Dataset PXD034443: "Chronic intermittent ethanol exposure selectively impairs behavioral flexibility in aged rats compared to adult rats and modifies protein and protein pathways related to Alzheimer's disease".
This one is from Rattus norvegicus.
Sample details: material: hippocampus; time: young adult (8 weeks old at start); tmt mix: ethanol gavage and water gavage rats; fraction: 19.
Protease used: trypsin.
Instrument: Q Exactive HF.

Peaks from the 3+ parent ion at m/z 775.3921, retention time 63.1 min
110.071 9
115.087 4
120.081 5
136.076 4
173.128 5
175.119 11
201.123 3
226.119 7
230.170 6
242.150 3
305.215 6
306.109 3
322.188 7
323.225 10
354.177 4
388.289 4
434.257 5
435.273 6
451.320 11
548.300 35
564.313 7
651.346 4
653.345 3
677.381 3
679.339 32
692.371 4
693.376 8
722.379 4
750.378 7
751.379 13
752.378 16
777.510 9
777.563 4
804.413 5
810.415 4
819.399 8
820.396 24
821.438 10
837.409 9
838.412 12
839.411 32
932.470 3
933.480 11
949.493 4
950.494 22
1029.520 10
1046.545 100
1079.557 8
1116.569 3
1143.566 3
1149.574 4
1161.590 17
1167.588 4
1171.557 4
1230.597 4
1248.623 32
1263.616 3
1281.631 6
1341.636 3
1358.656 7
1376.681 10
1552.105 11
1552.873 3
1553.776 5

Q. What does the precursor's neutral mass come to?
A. It is 2323.154 Da, since (m/z − 1.00728) × 3 gives that value.

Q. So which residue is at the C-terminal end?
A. R, that is, arginine.

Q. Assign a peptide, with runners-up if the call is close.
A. [TMTpro]-ENMASLQSNPQQQELFR (prob. 0.99)

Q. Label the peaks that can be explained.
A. y1 175.119 | y2 322.188 | y3 435.273 | y4 564.313 | y5 692.371 | b1 434.257 | b2 548.300 | b3 679.339 | b4 750.378 | b5 837.409 | b6 950.494 | b10 1376.681 | b5-H2O 819.399 | a3 651.346 | a4 722.379 | internal PQQ 354.177 | imm F 120.081 | whole tag 305.215

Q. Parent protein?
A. Very long-chain specific acyl-CoA dehydrogenase, mitochondrial (Acadvl, P45953), residues 616 to 632.

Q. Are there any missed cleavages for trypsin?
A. Zero.